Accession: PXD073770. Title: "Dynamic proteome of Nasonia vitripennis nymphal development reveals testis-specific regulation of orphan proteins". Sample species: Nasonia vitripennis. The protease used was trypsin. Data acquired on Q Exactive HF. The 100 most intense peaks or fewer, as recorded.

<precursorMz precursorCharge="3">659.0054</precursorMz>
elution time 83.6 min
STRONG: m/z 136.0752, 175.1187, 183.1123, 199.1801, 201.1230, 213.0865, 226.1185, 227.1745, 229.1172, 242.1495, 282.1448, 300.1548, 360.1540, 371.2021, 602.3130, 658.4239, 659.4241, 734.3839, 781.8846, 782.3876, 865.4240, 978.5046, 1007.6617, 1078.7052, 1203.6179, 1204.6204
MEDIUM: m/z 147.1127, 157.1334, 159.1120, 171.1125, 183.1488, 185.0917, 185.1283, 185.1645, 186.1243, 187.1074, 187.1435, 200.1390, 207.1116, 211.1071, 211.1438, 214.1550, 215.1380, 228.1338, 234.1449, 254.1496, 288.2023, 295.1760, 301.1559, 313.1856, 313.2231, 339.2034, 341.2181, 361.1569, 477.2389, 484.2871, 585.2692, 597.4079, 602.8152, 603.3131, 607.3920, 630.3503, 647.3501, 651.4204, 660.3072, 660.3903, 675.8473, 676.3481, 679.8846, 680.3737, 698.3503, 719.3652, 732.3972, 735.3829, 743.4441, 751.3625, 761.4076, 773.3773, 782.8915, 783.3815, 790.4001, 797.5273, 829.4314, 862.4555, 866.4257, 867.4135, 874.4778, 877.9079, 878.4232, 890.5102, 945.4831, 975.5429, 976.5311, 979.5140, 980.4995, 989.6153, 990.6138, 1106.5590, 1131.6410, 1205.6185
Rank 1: EVALPDFPQLMSYIHSK
Reliability: near certain, 99%
Alternatives: nothing close
Mods: none; Calculated monoisotopic mass: 1973.9921 Da; Mass error: +1.2 ppm; Matched intensity: 46%; Bond coverage: 14 of 16; Neutral mass: 1973.994 Da
Marked peaks:
136.0752,immonium Y
147.1127,y1
201.1230,a2
211.1071,b2-H2O
229.1172,b2
234.1449,y2
282.1448,b3-H2O
300.1548,b3
301.1559,b3 isotope
339.2034,int(PQL)
360.1540,int(PDF)
361.1569,int(PDF) isotope
371.2021,y3
484.2871,y4
585.2692,int(PDFPQ)
602.3130,y10^2
602.8152,y10^2 isotope
603.3131,y10^2 2nd isotope
647.3501,y5
675.8473,y11^2
676.3481,y11^2 isotope
698.3503,int(PDFPQL)
734.3839,y6
735.3829,y6 isotope
773.3773,y13-NH3^2
781.8846,y13^2
782.3876,y13^2 isotope
782.8915,y13^2 2nd isotope
829.4314,y14-H2O^2
865.4240,y7
866.4257,y7 isotope
978.5046,y8
979.5140,y8 isotope
1106.5590,y9
1203.6179,y10
1204.6204,y10 isotope
1205.6185,y10 2nd isotope